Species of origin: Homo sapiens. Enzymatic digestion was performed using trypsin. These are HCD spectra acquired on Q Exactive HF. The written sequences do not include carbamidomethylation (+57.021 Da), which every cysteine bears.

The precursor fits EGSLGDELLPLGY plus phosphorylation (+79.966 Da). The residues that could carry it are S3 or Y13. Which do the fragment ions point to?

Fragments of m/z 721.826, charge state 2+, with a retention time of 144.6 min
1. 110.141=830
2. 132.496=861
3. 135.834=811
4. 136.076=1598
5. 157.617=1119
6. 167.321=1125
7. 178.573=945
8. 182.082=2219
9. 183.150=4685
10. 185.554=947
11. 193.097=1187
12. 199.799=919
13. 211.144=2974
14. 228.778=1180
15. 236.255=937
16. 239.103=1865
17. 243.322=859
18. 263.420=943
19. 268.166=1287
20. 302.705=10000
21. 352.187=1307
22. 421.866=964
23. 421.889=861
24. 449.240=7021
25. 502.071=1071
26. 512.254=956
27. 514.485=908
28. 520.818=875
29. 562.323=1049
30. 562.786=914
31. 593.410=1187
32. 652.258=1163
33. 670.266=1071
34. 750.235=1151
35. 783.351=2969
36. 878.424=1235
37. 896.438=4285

y1 at 182.082, y2 at 239.103 and y4 at 449.240 will fit S3 but will not fit Y13. The peptide is EGS[Phospho]LGDELLPLGY, with the modification on S3.

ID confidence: almost certain, 99%
Explained peaks: 136.076 imm(Y), 182.082 y1, 239.103 y2, 268.166 int(PLG), 352.187 y3, 449.240 y4, 562.323 y5, 670.266 b7-H3PO4, 750.235 b7-H2O, 783.351 b8-H3PO4, 896.438 b9-H3PO4